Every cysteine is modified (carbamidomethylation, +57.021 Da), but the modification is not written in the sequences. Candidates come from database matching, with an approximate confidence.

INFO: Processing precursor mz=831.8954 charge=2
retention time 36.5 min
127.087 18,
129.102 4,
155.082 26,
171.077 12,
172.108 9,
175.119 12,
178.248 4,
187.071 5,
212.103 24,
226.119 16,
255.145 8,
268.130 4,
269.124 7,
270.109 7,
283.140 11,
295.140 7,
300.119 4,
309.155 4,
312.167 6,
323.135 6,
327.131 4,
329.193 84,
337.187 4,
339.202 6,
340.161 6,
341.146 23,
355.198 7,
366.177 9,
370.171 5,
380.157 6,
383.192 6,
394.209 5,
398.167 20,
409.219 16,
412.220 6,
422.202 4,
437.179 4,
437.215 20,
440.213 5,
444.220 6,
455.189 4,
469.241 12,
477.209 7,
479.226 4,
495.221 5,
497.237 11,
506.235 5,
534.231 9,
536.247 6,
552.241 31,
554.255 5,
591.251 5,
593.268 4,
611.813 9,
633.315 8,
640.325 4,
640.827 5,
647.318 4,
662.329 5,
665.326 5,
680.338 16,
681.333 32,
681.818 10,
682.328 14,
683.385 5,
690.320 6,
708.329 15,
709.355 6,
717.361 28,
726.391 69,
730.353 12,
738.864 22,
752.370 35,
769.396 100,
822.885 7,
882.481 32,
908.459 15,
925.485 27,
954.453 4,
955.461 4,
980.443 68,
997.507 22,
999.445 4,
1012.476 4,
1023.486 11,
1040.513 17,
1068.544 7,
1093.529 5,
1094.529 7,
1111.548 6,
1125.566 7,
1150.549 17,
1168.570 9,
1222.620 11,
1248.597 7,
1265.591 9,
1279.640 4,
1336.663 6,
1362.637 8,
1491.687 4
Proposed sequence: GEPGGPGADGVPGK[Carbamyl]DGPR - fairly confident
Theoretical neutral mass: 1661.7758 Da | Mass error: +0.3 ppm | Bonds covered: 11 of 17 | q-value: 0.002 | Precursor neutral mass: 1661.776 Da
Fragment ions:
mz,ion
769.396,y7
329.193,y3
752.370,y7-NH3
681.333,y15-H2O++
552.241,b7
925.485,y9
155.082,internal-PG
212.103,internal-PGG
341.146,b4
738.864,y16++
437.215,internal-PGGPGA
398.167,b5
127.087,internal-PG-CO
1040.513,y10
226.119,internal-PGA
908.459,y9-NH3
730.353,y16-NH3++
175.119,y1
283.140,internal-GPGA
1023.486,y10-NH3
497.237,internal-PGADGV
681.818,y15-NH3++
534.231,b7-H2O
366.177,internal-PGGPG
1168.570,y12
1362.637,y15-NH3
255.145,y2-NH3
633.315,y13++
1094.529,y11-NH3
270.109,internal-DGP
1248.597,y13-NH3
822.885,precursor-H2O++
477.209,b6-H2O
269.124,internal-GGPG
380.157,b5-H2O
323.135,b4-H2O
444.220,y4
312.167,y3-NH3
1111.548,y11
495.221,b6
187.071,b2
370.171,a5
309.155,internal-PGGP

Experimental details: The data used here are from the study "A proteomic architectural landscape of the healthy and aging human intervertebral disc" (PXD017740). Biological source: Homo sapiens. Experimental condition: material: intervertebral disc; extract: 4M guanidine hydrochloride extract, tryptic peptides; fraction: high pH reversed-phase fraction 2. The peptides result from digestion with trypsin. Acquired on Orbitrap Fusion Lumos with HCD.